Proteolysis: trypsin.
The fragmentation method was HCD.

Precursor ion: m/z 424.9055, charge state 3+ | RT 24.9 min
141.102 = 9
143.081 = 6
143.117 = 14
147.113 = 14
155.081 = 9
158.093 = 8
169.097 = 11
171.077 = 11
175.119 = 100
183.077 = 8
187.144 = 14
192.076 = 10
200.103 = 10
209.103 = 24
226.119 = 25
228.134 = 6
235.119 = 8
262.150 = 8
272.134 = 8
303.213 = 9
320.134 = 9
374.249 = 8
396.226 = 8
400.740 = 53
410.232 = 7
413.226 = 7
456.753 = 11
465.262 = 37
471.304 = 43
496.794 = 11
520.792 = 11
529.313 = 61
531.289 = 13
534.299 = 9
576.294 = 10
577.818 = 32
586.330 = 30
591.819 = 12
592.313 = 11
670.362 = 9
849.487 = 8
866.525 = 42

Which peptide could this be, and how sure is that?
TNKEIREINR
How sure: high

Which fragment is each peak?
158.09 (y1-NH3); 175.12 (y1); 228.13 (int IN); 272.13 (y2-NH3); 400.74 (y6++); 456.75 (y7-NH3++); 465.26 (y7++); 520.79 (y8-NH3++); 529.31 (y8++); 531.29 (y4); 577.82 (y9-NH3++); 670.36 (y5-NH3)

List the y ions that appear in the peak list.
y1, y4, y6, y7 and y8.

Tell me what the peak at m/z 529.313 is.
The peak at m/z 529.313 comes from y8++, that is, the last 8 residues (KEIREINR), charge 2+.

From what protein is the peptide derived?
Annexin A1 (ANXA1, Q8HZM6), residues 145 to 154; it is shared, with other genes numbering 1.

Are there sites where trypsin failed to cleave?
2, on the C-terminal side of K3 and R6.